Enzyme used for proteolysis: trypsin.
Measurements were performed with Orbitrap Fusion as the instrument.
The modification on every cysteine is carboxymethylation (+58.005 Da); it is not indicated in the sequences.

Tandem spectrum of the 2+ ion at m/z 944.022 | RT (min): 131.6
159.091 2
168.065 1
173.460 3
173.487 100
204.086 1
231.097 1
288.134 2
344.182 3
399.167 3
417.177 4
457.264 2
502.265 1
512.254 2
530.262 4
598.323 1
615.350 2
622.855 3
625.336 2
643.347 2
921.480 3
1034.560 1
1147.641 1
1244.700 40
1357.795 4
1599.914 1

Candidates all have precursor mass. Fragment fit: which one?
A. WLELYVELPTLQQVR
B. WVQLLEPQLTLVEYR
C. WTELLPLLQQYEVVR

C, i.e. WTELLPLLQQYEVVR.

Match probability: 0.99
Ions assigned: 159.09 imm. W, 288.13 b2+, 344.18 internal-TEL, 399.17 b3-H2O+, 417.18 b3+, 457.26 internal-TELL, 502.27 a4+, 512.25 b4-H2O+, 530.26 b4+, 615.35 a5+, 622.86 y10++, 625.34 b5-H2O+, 643.35 b5+, 921.48 y7+, 1034.56 y8+, 1147.64 y9+, 1244.70 y10+, 1357.80 y11+, 1599.91 y13+